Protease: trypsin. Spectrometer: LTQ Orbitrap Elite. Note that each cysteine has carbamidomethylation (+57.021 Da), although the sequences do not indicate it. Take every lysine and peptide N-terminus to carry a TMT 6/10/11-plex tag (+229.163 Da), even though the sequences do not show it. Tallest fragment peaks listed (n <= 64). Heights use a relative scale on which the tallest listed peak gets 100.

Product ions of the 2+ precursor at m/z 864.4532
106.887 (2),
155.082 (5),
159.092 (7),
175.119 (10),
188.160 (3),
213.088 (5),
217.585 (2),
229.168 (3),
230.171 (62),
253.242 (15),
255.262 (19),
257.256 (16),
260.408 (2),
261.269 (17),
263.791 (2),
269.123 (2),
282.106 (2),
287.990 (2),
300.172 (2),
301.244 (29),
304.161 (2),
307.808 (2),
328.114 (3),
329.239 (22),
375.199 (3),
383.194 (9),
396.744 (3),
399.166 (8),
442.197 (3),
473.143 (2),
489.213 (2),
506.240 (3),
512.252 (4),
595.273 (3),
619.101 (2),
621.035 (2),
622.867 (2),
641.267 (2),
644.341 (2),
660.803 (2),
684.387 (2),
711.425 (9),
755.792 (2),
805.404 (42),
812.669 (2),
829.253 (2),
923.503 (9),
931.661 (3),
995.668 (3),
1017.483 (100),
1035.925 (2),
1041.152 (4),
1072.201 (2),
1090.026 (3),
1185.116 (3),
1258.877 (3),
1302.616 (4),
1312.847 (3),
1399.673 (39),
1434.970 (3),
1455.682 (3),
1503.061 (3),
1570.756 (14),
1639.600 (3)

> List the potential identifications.
- VPGLDPDWLMAER (confidence 99%)

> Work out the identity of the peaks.
  155.082 int. PG
  159.092 imm. W
  175.119 y1
  213.088 int. DP
  230.171 cleaved tag
  300.172 int. WL
  301.244 a1
  304.161 y2
  328.114 int. DPD
  329.239 b1
  375.199 y3
  383.194 int. PGLD
  399.166 int. PDW
  489.213 y4-NH3
  506.240 y4
  512.252 int. PDWL
  595.273 int. PGLDPD
  711.425 b5
  805.404 y6
  923.503 b7
  1017.483 y8
  1302.616 y11
  1399.673 y12

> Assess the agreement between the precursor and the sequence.
Compared with the calculated m/z (864.4530), the error amounts to +0.2 ppm.

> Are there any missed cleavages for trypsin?
Zero missed sites.